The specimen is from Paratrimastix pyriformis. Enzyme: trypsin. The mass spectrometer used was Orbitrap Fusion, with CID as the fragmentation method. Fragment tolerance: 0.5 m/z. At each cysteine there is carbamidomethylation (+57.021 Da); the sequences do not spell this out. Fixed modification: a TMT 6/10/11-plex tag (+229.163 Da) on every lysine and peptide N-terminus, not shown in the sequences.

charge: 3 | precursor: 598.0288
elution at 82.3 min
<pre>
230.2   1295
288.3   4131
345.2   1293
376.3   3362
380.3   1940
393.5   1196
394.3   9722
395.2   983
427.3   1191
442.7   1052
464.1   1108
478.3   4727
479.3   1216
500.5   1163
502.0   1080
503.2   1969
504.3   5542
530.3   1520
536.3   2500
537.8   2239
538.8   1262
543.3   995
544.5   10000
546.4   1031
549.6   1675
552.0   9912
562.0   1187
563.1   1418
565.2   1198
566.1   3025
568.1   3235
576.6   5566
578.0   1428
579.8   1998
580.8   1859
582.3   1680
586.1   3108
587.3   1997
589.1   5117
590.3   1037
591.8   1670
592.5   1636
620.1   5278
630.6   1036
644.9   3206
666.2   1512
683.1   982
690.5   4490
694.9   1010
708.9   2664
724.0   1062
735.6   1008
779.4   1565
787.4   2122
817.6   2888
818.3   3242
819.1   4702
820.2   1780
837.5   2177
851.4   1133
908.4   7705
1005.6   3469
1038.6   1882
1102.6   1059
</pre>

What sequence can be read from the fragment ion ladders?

At charge 3+, a precursor m/z of 598.0288 gives a neutral mass of 1791.065 Da.

y ions read from the C-terminal end; the starting point is water plus a proton (19.018):
y1 376.3: +357.3 = K(+229.16)
y2 504.3: +128.0 = Q
y3 690.5: +186.2 = W
y4 837.5: +147.0 = F
y5 908.4: +70.9 = A
y6 1005.6: +97.2 = P
Final y -> MH+: 786.5 = unidentified residues

Combined: (786.5 Da)PAFWQK. These steps give only the mass of each gap.

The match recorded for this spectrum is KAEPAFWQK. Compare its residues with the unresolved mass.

(tmt)-K(tmt)AE accounts for the 786.5 gap (calc. 786.501).
Peptide mass: 1791.065 Da (calculated).

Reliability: confident
Fragment assignments: b6²⁺ at 552.0; b3²⁺ at 394.3; y5 at 908.4; y2 at 504.3; b5²⁺ at 478.3; y3 at 690.5; y6 at 1005.6; y1 at 376.3; y7²⁺ at 568.1; b7²⁺ at 644.9; b8²⁺ at 708.9; y4 at 837.5; y6²⁺ at 503.2; b6 at 1102.6; b4²⁺ at 442.7